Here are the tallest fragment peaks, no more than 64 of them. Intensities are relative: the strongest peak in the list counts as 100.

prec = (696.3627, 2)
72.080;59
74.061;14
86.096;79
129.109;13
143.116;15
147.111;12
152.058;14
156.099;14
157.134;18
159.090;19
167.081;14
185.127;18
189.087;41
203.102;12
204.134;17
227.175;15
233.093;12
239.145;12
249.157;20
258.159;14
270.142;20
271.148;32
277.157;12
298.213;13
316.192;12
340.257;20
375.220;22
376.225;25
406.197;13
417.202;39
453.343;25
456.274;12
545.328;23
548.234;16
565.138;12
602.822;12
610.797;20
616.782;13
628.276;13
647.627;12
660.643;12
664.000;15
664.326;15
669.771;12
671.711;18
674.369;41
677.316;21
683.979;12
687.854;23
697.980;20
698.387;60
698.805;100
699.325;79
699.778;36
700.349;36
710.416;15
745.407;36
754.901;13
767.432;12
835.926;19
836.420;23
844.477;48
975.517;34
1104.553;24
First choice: TSVEMVAEGLIDK
Assignment confidence: 90%
Formula: C59H102N14O22S | Precursor mass error: +6.8 ppm | Intensity explained: 33% | Cleavages seen: 9 of 12 | Protein match: Pyruvate, phosphate dikinase (PPDK, G4T0V6) | Protein's organism: Methylotuvimicrobium alcaliphilum | Order not fixed by the main ion series: T1-S2, G9-L10, I11-D12
Explained peaks:
- 72.08: immonium V
- 74.06: a1
- 86.10: immonium L/I
- 147.11: y1
- 189.09: b2
- 270.14: b3-H2O
- 375.22: y3
- 417.20: b4
- 545.33: y5
- 548.23: b5
- 674.37: y6
- 745.41: y7
- 844.48: y8
- 975.52: y9
- 1104.55: y10

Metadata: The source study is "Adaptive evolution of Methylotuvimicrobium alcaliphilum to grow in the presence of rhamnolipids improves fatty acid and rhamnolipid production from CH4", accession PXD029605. The biological material was derived from Methylotuvimicrobium alcaliphilum 20Z. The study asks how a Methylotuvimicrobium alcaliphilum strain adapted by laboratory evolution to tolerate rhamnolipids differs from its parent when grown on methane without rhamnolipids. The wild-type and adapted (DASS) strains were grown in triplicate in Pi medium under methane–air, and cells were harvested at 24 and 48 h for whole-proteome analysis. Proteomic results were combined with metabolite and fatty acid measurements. Batch cultures in 10 ml Pi medium (3% NaCl) under methane:air at 30°C; cells harvested at 24 and 48 h, stored at −80°C; whole-proteome digestion and LC-MS/MS per published protocol; label-free NSAF quantification. The sample: material: cells; medium: Pi medium with methane. The proteins underwent trypsin digestion. Instrument used: 6550 iFunnel Q-TOF LC/MS.